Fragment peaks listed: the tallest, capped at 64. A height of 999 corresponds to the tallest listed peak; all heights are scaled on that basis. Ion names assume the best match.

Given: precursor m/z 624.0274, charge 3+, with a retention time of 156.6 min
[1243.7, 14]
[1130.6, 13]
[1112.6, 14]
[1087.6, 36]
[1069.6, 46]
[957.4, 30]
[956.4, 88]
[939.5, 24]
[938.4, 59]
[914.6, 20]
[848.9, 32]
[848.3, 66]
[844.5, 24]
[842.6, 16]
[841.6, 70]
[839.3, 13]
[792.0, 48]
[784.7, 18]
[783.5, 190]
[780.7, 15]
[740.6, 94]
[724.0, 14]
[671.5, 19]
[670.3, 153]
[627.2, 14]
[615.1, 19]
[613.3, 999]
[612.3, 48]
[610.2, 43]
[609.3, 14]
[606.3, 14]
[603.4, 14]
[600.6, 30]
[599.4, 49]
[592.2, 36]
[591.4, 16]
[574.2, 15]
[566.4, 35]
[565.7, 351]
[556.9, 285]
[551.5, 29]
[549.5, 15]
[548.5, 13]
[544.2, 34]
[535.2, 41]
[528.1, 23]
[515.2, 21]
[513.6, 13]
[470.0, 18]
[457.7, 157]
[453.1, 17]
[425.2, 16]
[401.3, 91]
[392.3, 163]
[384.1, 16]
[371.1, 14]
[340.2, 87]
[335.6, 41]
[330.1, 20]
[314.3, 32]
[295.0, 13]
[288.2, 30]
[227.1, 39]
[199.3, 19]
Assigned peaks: {"y2 +IR": 288.2, "y3 +L": 401.3, "y5 2+ +PE": 314.3, "y6 +L": 740.6, "y7 +T": 841.6, "y8 +D": 956.4, "y9 +M": 1087.6, "y9 2+": 544.2, "b4": 599.4, "b5 +A": 670.3, "b6 +L": 783.5, "b6 2+": 392.3, "b7 2+ +M": 457.7, "b9 +DT": 1130.6, "b9 2+": 565.7, "b10 +L": 1243.7, "b13 2+ +PEL": 792.0, "b14 2+ +I": 848.9, "y9-H2O": 1069.6, "b9-H2O 2+": 556.9, "b10-H2O 2+": 613.3, "b5 isotope": 671.5, "b6 isotope": 784.7, "y7 isotope": 842.6, "y8 isotope": 957.4}
Hits:
#1 [TMT6plex]-AQVAALMDTLPELIR, 99%
Elemental formula: C80[13C]4H145N20[15N]O24S | Precursor error: +0.4 ppm | Matched intensity: 75% | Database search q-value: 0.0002 | Source protein: Ubiquitin carboxyl-terminal hydrolase 47 (PAPYR_2360, A0ABQ8UT95) | Location: 2047-2061 | Observed mass: 1869.060 Da

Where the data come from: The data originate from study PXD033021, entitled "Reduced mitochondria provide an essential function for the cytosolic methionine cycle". Derived from Paratrimastix pyriformis. Digestion: trypsin. Spectra from Orbitrap Fusion, fragmentation method CID. Fragment m/z values are accurate only to about 0.5.